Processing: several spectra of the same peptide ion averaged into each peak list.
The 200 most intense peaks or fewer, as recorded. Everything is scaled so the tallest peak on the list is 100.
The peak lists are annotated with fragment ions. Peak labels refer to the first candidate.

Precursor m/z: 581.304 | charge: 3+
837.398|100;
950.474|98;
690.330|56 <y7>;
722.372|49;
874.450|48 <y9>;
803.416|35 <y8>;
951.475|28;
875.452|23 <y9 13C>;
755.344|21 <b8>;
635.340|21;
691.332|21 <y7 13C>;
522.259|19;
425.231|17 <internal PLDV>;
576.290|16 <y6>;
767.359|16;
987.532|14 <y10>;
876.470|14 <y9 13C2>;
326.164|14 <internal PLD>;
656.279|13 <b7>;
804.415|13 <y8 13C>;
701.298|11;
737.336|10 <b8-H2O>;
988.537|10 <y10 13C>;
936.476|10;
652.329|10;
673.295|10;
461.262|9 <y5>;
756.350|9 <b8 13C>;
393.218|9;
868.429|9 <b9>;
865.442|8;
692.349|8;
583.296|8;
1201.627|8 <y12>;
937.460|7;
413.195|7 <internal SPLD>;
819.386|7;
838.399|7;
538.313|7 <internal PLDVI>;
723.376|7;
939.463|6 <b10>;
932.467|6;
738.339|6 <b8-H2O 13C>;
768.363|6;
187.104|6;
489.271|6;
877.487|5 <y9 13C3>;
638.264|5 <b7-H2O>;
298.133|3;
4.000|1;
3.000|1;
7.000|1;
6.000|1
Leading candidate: GDASPLDVIAINDTGGVK, 0.90
Molecular formula: C74H124N20O28 | Matched intensity: 46% | Backbone bonds with an ion: 8 of 17 | From protein: Glyceraldehyde-3-phosphate dehydrogenase A, chloroplastic (GAPA, P09315) | Position in protein: 90-107 | Order taken from the database: G1-L6, T14-K18

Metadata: In terms of species, the sample is from Zea mays. Fragmentation | CID.